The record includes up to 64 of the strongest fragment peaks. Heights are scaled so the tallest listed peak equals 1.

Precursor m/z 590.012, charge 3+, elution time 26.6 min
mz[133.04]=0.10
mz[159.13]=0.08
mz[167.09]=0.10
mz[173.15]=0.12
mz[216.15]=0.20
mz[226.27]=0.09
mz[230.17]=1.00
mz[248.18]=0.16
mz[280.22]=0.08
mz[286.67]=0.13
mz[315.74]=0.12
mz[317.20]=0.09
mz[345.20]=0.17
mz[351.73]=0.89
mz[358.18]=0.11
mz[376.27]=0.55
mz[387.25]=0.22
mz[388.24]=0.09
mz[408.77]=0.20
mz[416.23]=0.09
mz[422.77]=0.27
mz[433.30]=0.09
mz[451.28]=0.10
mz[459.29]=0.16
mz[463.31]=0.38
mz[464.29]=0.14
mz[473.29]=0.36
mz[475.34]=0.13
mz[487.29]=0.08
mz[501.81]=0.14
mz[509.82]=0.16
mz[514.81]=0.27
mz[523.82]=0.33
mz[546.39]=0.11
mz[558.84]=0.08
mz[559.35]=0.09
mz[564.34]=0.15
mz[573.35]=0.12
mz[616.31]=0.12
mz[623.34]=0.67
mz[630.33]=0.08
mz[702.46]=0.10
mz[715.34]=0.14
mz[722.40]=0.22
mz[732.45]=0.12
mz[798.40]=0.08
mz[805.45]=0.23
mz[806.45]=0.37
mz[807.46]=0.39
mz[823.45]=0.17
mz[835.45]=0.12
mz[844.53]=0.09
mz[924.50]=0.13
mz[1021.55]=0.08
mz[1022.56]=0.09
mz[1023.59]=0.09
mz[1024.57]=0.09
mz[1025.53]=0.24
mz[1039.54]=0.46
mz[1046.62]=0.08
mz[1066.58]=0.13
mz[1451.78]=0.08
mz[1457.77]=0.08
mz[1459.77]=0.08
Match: [TMT6plex]-K[TMT6plex]DAATTVC[Carbamidomethyl]SK[TMT6plex] 0.99
Mods: a TMT 6/10/11-plex tag on the N-terminus, a TMT 6/10/11-plex tag on K1, carbamidomethylation on C8 and a TMT 6/10/11-plex tag on K10; Elemental formula: C67[13C]12H137N16[15N]3O23S; Intensity explained: 52%; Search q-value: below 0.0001; Source protein: Rho GTPase-activating protein 29 (ARHGAP29, Q52LW3); Location: 1059-1068; Precursor neutral mass: 1767.014 Da; Order not shown by the fragments: K1-D2
What each peak is: C(cam) immonium 133.04, intact tag 230.17, b2 2+ 351.73, y1 376.27, b3 2+ 387.25, b4 2+ 422.77, y2 463.31, b5-H2O 2+ 464.29, b5 2+ 473.29, b6-H2O 2+ 514.81, b6 2+ 523.82, b7-H2O 2+ 564.34, b7 2+ 573.35, y3 623.34, b2 702.46, y4 722.40, y5 823.45, b4 844.53, y6 924.50, b6 1046.62, y8 1066.58

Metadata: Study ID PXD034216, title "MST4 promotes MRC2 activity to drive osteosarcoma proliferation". The sample is from Homo sapiens. Conditions of this sample: strain: SaOS-2; material: osteosarcoma cells; tmt mix: MST4 overexpression and empty vector control, three replicates each. Proteins were subjected to digestion with trypsin. The instrument in this experiment was Orbitrap Fusion; ions were fragmented by HCD.